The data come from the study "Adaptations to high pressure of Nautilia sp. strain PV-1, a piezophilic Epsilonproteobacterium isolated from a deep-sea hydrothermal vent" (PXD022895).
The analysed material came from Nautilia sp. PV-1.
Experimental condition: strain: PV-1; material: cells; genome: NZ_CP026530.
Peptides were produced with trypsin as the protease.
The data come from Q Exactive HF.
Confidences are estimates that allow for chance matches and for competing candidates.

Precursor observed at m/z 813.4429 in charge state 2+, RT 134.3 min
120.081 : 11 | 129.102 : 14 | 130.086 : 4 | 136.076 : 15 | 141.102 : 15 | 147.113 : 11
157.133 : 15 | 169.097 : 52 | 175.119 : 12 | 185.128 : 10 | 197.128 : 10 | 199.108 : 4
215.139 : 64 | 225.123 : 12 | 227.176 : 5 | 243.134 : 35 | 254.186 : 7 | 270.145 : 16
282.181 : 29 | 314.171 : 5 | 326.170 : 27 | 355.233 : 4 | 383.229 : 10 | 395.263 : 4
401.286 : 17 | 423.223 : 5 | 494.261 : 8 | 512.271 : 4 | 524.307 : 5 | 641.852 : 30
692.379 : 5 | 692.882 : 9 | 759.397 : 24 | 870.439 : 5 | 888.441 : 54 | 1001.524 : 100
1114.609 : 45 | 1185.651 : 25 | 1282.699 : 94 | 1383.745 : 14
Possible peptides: {"EITPAILENEDLLR": "99%"}
Mass error: +2.5 ppm; Share of listed intensity explained: 88%; Source protein: Carbamoyl phosphate synthase large chain (carB, B9L7I5); Neutral mass: 1624.871 Da
Fragment matches:
ion	m/z
int. PA-CO	141.102
int. AI-CO	157.133
int. PA	169.097
y1	175.119
int. AI	185.128
int. TP	199.108
a2	215.139
b2-H2O	225.123
int. IL	227.176
b2	243.134
int. TPA	270.145
int. PAI	282.181
b3-H2O	326.170
int. ITPA	383.229
int. PAIL	395.263
y3	401.286
b4-H2O	423.223
b5-H2O	494.261
b5	512.271
int. PAILE	524.307
y11^2+	641.852
y12^2+	692.379
y6	759.397
y7	888.441
y8	1001.524
y9	1114.609
y10	1185.651
y11	1282.699
y12	1383.745